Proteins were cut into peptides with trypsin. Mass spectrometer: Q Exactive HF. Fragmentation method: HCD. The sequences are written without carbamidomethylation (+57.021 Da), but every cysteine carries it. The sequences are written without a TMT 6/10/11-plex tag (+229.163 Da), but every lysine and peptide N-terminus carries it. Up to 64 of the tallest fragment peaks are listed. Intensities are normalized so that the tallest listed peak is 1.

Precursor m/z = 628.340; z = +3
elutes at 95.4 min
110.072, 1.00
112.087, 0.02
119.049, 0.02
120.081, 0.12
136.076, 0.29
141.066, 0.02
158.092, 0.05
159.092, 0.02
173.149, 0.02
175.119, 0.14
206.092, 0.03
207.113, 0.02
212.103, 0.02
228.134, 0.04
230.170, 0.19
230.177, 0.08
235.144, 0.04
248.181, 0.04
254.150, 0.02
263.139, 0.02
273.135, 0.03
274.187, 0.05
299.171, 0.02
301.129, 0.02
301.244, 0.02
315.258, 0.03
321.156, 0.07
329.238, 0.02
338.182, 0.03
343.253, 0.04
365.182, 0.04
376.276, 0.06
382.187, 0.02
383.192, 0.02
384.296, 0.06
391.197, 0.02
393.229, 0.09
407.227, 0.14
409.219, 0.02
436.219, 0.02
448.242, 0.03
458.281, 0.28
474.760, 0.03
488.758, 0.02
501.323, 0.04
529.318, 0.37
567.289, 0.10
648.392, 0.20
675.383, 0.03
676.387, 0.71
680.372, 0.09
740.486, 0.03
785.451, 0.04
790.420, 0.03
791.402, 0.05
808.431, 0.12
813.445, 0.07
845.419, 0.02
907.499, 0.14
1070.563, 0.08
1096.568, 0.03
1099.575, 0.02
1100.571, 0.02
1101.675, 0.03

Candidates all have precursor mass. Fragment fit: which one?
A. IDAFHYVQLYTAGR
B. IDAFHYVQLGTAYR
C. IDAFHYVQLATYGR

Pick B, IDAFHYVQLGTAYR.

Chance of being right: 0.99
Labelled peaks: 110.07 (imm(H)), 676.39 (b4), 529.32 (b3), 136.08 (imm(Y)), 458.28 (b2), 648.39 (a4), 230.17 (tag ion), 907.50 (y8), 175.12 (y1), 407.23 (b5 2+), 808.43 (y7), 120.08 (imm(F)), 567.29 (y5), 680.37 (y6), 1070.56 (y9), 813.45 (b5), 321.16 (y2-NH3), 158.09 (y1-NH3), 791.40 (y7-NH3), 501.32 (a3), 235.14 (int(YV-CO)), 785.45 (a5), 343.25 (b1), 228.13 (int(VQ)), 315.26 (a1), 273.14 (int(HY-CO)), 790.42 (y7-H2O), 338.18 (y2), 488.76 (b6 2+), 301.13 (int(HY)), 409.22 (y3), 299.17 (int(QLG)), 263.14 (int(YV)), 391.20 (int(YVQ)), 112.09 (imm(R-NH3))